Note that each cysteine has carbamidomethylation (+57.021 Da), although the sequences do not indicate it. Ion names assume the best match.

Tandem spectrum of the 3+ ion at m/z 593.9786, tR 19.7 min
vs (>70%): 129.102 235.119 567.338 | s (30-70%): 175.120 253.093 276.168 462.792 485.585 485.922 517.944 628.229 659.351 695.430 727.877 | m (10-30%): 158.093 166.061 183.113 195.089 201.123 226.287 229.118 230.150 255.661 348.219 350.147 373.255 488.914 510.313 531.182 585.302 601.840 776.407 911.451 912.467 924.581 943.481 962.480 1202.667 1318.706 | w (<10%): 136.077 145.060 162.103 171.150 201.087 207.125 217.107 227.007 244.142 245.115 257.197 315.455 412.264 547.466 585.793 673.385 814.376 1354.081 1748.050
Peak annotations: y5 (567.338), y11++ (659.351), y6 (695.430), y8++ (462.792), y1 (175.120), y12++ (727.877), y6++ (348.219), internal DPH (350.147), y4 (510.313), b2 (229.118), y3 (373.255), a2 (201.123), internal HDYD (531.182), y10 (1202.667), y10++ (601.840), y8 (924.581), y13++ (776.407), y1-NH3 (158.093), y4++ (255.661), y7++ (412.264), imm. Y (136.077)
Best hit: IDPHDYDTKKGHVVR, 0.99
Modified residues: none; Formula: C78H122N24O24; Theoretical neutral mass: 1778.9064 Da; Share of listed intensity explained: 42%; Bonds covered: 11 of 14; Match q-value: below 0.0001; Taxon: Streptomyces peucetius; Precursor neutral mass: 1778.914 Da

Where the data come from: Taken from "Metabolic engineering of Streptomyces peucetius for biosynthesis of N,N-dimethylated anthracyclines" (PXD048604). The sample material stems from Streptomyces peucetius subsp. caesius. Digestion protease: trypsin. MS instrument: Q Exactive HF | fragmentation: HCD.